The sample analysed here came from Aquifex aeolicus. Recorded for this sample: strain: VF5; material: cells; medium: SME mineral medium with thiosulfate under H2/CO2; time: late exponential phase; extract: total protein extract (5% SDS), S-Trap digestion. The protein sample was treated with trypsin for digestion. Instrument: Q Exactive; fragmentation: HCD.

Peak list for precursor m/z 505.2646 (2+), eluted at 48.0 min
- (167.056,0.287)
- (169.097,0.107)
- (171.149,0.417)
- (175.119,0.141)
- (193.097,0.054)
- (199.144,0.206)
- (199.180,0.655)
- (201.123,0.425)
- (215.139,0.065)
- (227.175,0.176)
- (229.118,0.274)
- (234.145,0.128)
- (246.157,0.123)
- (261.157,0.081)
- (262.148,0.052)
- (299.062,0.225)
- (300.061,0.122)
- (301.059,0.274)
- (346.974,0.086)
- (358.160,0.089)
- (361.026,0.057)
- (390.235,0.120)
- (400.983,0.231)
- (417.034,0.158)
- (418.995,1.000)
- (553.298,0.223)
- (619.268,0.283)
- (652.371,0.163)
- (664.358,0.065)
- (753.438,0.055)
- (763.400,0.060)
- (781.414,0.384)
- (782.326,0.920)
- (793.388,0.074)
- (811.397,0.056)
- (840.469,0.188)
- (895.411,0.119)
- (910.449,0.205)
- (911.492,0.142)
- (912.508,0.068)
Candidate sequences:
  VEEVYGVSK (confidence 99%)
PTMs: none
Formula: C45H72N10O16
Bonds covered: 6 of 8
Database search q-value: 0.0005
Protein: Uncharacterized protein (aq_374, O66697)
Protein positions: 348-356
Protein's organism: Aquifex aeolicus
Measured neutral mass: 1008.515 Da
Order not shown by the fragments: G6-V7, S8-K9
Fragment ions: 234.15 is y2, 390.24 is y4, 553.30 is y5, 652.37 is y6, 781.41 is y7, 910.45 is y8, 229.12 is b2, 358.16 is b3, 763.40 is y7-H2O, 201.12 is a2